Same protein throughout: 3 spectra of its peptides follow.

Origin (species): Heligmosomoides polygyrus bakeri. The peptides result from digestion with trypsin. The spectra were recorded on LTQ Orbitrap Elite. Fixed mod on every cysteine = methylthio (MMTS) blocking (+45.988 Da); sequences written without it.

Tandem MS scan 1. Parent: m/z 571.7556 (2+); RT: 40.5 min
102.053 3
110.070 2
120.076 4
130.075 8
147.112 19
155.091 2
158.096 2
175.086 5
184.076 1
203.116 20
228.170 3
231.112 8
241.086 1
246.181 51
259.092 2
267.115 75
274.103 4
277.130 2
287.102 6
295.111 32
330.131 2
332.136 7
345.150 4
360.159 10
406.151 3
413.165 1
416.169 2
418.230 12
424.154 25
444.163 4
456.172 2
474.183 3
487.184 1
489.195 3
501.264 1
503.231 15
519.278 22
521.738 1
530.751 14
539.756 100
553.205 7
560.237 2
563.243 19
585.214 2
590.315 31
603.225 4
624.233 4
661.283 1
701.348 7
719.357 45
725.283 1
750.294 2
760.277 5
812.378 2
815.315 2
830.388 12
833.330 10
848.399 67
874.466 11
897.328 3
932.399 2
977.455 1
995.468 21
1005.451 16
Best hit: M(+15.99)FEEATGDVK (0.99)
Fragment ions: y1 = 147.11; y2-H2O = 228.17; b2-CH4SO = 231.11; y2 = 246.18; EE internal = 259.09; a2 = 267.12; TGD internal = 274.10; b2 = 295.11; EEA internal = 330.13; y4 = 418.23; b3 = 424.15; b4-CH4SO = 489.20; y5-H2O = 501.26; y5 = 519.28; precursor-CH4SO++ = 539.76; b5-CH4SO = 560.24; precursor-NH3++ = 563.24; y6 = 590.32; b5 = 624.23; b6-CH4SO = 661.28; y7-H2O = 701.35; y7 = 719.36; b6 = 725.28; y8-H2O = 830.39; b8-CH4SO = 833.33; y8 = 848.40; b8 = 897.33; b9-CH4SO = 932.40; y9-H2O = 977.46; y9 = 995.47

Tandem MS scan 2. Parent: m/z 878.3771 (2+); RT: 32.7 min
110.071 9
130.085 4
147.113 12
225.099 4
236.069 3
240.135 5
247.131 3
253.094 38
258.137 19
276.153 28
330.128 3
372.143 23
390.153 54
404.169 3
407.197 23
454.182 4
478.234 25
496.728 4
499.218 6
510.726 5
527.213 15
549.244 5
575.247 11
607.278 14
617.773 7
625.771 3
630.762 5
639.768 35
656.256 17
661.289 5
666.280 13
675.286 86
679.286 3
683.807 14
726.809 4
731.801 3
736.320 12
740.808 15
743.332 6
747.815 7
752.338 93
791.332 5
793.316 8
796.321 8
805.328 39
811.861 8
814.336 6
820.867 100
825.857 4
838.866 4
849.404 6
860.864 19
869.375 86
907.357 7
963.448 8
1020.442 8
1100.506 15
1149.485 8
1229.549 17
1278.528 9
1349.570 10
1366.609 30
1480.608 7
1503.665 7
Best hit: DHHHEHNIEEAMEK (0.99)
Fragment ions: H immonium = 110.07; y1-NH3 = 130.09; y1 = 147.11; a2 = 225.10; b2 = 253.09; y2 = 276.15; EEA internal = 330.13; b3-H2O = 372.14; b3 = 390.15; HHE internal = 404.17; y3 = 407.20; b7++ = 454.18; y4 = 478.23; a4 = 499.22; b8++ = 510.73; b4 = 527.21; b9++ = 575.25; y5 = 607.28; b10-H2O++ = 630.76; b10++ = 639.77; b5 = 656.26; b11-H2O++ = 666.28; b11++ = 675.29; y11++ = 683.81; b12-H2O++ = 731.80; y6 = 736.32; b12++ = 740.81; y12-H2O++ = 743.33; y12++ = 752.34; b6 = 793.32; b13-H2O++ = 796.32; b13++ = 805.33; y13-H2O++ = 811.86; y13++ = 820.87; y7 = 849.40; precursor-H2O++ = 869.38; b7 = 907.36; y8 = 963.45; b8 = 1020.44; y9 = 1100.51; b9 = 1149.49; y10 = 1229.55; b10 = 1278.53; b11 = 1349.57; y11 = 1366.61; b12 = 1480.61; y12 = 1503.67

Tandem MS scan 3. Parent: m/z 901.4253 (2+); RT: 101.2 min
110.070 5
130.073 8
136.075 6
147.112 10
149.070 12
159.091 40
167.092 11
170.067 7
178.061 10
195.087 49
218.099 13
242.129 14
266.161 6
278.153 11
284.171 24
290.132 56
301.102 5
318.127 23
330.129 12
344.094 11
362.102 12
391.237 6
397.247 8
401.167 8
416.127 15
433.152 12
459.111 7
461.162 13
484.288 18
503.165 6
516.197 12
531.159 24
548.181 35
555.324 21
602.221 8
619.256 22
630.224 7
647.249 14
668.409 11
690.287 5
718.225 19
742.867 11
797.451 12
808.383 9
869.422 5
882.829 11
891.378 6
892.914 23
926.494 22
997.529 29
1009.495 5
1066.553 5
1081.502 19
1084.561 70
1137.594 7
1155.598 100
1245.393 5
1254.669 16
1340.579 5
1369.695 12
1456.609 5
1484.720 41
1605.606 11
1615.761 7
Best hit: WMDDVASAEEIASLHK (0.99)
Fragment ions: H immonium = 110.07; y1 = 147.11; W immonium = 159.09; y2-H2O = 266.16; y2 = 284.17; a2 = 290.13; b2 = 318.13; DDV internal = 330.13; MDD internal = 362.10; DDVA internal = 401.17; b3 = 433.15; y4 = 484.29; b4 = 548.18; y5 = 555.32; a5 = 619.26; b5 = 647.25; y6 = 668.41; y14++ = 742.87; y7 = 797.45; y15++ = 808.38; precursor-NH3++ = 892.91; y8 = 926.49; y9 = 997.53; y10-H2O = 1066.55; y10 = 1084.56; y11-H2O = 1137.59; y11 = 1155.60; y12 = 1254.67; y13 = 1369.70; y14 = 1484.72; y15 = 1615.76

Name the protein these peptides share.
F-BAR domain-containing protein (HPBE_LOCUS9834, A0A3P7ZEG5).